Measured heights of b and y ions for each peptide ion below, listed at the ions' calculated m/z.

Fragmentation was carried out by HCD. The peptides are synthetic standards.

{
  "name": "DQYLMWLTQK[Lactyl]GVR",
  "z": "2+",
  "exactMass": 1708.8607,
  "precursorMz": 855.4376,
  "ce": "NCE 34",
  "mz_values": [175.119,244.093,274.187,331.209,407.156,520.240,531.325,651.281,659.383,760.431,837.360,873.515,950.444,1059.595,1190.635,1303.719,1466.782],
  "intensity_values": [167,999,43,149,655,174,102,49,155,512,33,547,23,938,820,323,165],
  "ion": ["y(1)","b(2)","y(2)","y(3)","b(3)","b(4)","y(4)","b(5)","y(5)","y(6)","b(6)","y(7)","b(7)","y(8)","y(9)","y(10)","y(11)"]
}

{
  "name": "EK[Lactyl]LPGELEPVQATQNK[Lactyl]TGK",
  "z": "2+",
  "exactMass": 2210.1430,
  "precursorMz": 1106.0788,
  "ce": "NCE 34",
  "mz_values": [147.113,305.182,330.166,443.250,505.298,619.341,848.447,884.957,919.484,1047.543,1243.664,1372.707,1485.791,1768.908],
  "intensity_values": [65,102,496,294,84,90,158,146,119,200,999,162,108,248],
  "ion": ["y(1)","y(3)","b(2)","b(3)","y(4)","y(5)","y(7)","y(16)(2+)","y(8)","y(9)","y(11)","y(12)","y(13)","y(16)"]
}

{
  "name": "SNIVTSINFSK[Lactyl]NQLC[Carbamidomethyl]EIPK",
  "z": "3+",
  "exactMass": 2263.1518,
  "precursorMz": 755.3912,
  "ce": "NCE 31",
  "mz_values": [147.113,202.082,244.166,315.166,323.665,357.250,414.235,486.292,602.314,759.407,775.388,809.925,925.969,975.504,976.510,1001.508,1063.542,1201.625,1263.658,1288.657],
  "intensity_values": [413,944,999,637,18,113,52,49,55,59,58,12,18,10,47,8,4,15,4,22],
  "ion": ["y(1)","b(2)","y(2)","b(3)","y(5)(2+)","y(3)","b(4)","y(4)","b(6)","y(6)","y(12)(2+)","b(14)(2+)","y(15)(2+)","y(16)(2+)","b(9)","y(8)","b(10)","y(9)","b(11)","y(10)"]
}

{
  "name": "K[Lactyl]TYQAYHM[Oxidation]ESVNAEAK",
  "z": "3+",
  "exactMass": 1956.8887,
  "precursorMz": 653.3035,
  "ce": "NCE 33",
  "mz_values": [147.113,218.150,297.150,302.171,418.230,465.234,532.273,566.259,620.769,631.341,647.790,683.309,718.373,828.870,847.416,879.394,994.451,1131.510,1365.610],
  "intensity_values": [653,999,110,508,100,88,305,171,84,71,97,176,152,588,497,359,317,219,108],
  "ion": ["y(1)","y(2)","b(4)(2+)","b(2)","y(4)","b(3)","y(5)","y(10)(2+)","b(9)(2+)","y(6)","y(11)(2+)","y(12)(2+)","y(7)","y(14)(2+)","y(8)","y(15)(2+)","y(9)","y(10)","y(12)"]
}

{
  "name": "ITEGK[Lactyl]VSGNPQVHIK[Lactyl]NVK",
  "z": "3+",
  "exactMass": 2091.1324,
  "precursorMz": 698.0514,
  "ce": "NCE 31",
  "mz_values": [147.113,215.139,344.182,360.224,394.213,455.279,519.309,528.272,560.340,567.835,601.319,653.367,696.883,710.365,746.418,787.420,810.483,874.986,909.552,990.031,1037.610,1055.537,1134.663,1305.727,1392.759],
  "intensity_values": [608,956,331,315,160,116,150,633,173,684,114,195,999,21,524,97,369,298,476,178,34,47,286,58,60],
  "ion": ["y(1)","b(2)","b(3)","y(3)","b(7)(2+)","y(7)(2+)","y(8)(2+)","b(10)(2+)","y(4)","y(9)(2+)","b(5)","y(11)(2+)","y(12)(2+)","b(13)(2+)","y(13)(2+)","b(7)","y(6)","y(15)(2+)","y(7)","y(17)(2+)","y(8)","b(10)","y(9)","y(11)","y(12)"]
}

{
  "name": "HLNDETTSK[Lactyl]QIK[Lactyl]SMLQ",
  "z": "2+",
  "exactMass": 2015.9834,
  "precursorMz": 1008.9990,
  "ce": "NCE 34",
  "mz_values": [147.076,251.150,260.160,391.201,480.220,609.263,670.328,710.310,811.358,898.390,1098.506,1226.565,1339.649,1539.765,1626.797],
  "intensity_values": [576,143,608,169,174,113,102,197,222,213,320,999,614,149,81],
  "ion": ["y(1)","b(2)","y(2)","y(3)","b(4)","b(5)","b(11)(2+)","b(6)","b(7)","b(8)","b(9)","b(10)","b(11)","b(12)","b(13)"]
}

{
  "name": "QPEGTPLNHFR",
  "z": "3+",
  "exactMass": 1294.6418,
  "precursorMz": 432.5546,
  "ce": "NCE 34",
  "mz_values": [175.119,226.119,230.127,287.148,322.187,343.690,392.217,412.183,442.741,459.246,573.289,686.373,783.426,884.474,941.495],
  "intensity_values": [999,59,97,63,480,80,493,19,21,421,940,416,426,19,34],
  "ion": ["y(1)","b(2)","y(3)(2+)","y(4)(2+)","y(2)","y(5)(2+)","y(6)(2+)","b(4)","y(7)(2+)","y(3)","y(4)","y(5)","y(6)","y(7)","y(8)"]
}

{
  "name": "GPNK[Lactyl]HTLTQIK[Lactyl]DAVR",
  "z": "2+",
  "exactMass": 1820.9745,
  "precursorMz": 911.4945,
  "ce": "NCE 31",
  "mz_values": [155.081,175.119,269.124,274.187,345.224,460.251,461.243,469.241,606.299,660.367,707.347,739.386,773.452,777.436,820.431,834.457,901.510,921.479,1002.558,1115.642,1162.621,1216.690,1353.749,1362.738,1477.765],
  "intensity_values": [235,999,71,47,197,148,59,328,230,158,233,41,83,30,98,121,30,12,180,69,85,41,97,23,19],
  "ion": ["b(2)","y(1)","b(3)","y(2)","y(3)","y(4)","b(8)(2+)","b(4)","b(5)","y(5)","b(6)","b(12)(2+)","y(6)","y(12)(2+)","b(7)","y(13)(2+)","y(7)","b(8)","y(8)","y(9)","b(10)","y(10)","y(11)","b(11)","b(12)"]
}

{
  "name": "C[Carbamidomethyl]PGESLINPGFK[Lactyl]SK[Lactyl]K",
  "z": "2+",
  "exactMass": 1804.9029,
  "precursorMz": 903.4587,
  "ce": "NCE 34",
  "mz_values": [147.113,315.112,347.229,434.261,634.377,746.406,781.445,838.467,935.520,1049.563,1162.647,1275.731,1362.763,1491.805,1548.827],
  "intensity_values": [101,48,107,127,183,75,89,58,999,458,204,80,164,39,77],
  "ion": ["y(1)","b(3)","y(2)","y(3)","y(4)","y(12)(2+)","y(5)","y(6)","y(7)","y(8)","y(9)","y(10)","y(11)","y(12)","y(13)"]
}

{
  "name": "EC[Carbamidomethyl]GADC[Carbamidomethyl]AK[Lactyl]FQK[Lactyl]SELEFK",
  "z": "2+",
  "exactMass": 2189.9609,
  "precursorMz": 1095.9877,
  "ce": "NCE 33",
  "mz_values": [147.113,294.181,423.224,536.308,752.383,952.499,1227.626],
  "intensity_values": [696,721,315,517,999,491,656],
  "ion": ["y(1)","y(2)","y(3)","y(4)","y(6)","y(7)","y(9)"]
}

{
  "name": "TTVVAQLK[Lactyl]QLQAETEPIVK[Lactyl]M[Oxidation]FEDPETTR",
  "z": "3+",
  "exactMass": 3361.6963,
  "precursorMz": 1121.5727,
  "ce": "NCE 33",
  "mz_values": [175.119,203.103,276.167,302.171,377.214,401.239,600.335,603.310,713.419,718.337,825.906,847.379,994.448,1141.483,1341.599,1440.667,1650.804],
  "intensity_values": [228,55,63,77,82,126,75,999,113,130,220,169,257,238,170,145,179],
  "ion": ["y(1)","b(2)","y(2)","b(3)","y(3)","b(4)","b(6)","y(5)","b(7)","y(6)","y(13)(2+)","y(7)","y(8)","y(9)","y(10)","y(11)","y(13)"]
}

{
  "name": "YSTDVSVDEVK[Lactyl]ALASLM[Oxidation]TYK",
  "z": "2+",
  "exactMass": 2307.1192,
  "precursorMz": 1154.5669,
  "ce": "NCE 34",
  "mz_values": [147.113,251.103,411.224,467.177,558.259,671.343,758.375,829.412,1013.534,1213.650],
  "intensity_values": [579,999,511,832,558,351,590,504,434,299],
  "ion": ["y(1)","b(2)","y(3)","b(4)","y(4)","y(5)","y(6)","y(7)","y(9)","y(10)"]
}